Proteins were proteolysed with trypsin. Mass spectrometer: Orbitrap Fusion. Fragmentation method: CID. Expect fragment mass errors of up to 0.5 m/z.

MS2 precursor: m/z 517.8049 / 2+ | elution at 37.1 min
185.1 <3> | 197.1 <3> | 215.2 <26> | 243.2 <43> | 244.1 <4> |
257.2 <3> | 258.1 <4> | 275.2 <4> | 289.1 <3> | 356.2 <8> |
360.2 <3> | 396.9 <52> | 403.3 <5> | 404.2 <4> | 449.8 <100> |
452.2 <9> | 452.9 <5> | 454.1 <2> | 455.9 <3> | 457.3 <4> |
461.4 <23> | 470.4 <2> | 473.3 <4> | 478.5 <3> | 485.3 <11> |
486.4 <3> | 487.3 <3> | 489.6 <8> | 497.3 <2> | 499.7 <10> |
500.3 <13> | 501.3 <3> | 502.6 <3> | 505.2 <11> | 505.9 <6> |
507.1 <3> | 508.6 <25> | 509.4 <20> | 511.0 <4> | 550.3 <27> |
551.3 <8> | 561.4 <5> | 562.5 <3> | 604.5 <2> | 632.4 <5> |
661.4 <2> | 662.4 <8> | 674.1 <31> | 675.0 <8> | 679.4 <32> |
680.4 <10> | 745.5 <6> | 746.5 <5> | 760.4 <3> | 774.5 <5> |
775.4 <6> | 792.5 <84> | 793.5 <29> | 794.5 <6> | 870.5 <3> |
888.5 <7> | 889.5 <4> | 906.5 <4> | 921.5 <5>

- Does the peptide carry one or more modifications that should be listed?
  No, nothing to report.

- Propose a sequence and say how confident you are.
  LELEFKQK
Conf.: 99%

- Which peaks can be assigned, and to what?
  215.2	a2
243.2	b2
257.2	y2-H2O
258.1	y2-NH3
275.2	y2
356.2	b3
396.9	y6++
403.3	y3
452.2	y7-H2O++
457.3	a4
461.4	y7++
485.3	b4
486.4	b4 isotope
508.6	prec-H2O++
550.3	y4
551.3	y4 isotope
632.4	b5
661.4	y5-H2O
662.4	y5-NH3
679.4	y5
680.4	y5 isotope
760.4	b6
774.5	y6-H2O
775.4	y6-NH3
792.5	y6
793.5	y6 isotope
870.5	b7-H2O
888.5	b7
889.5	b7 isotope
921.5	y7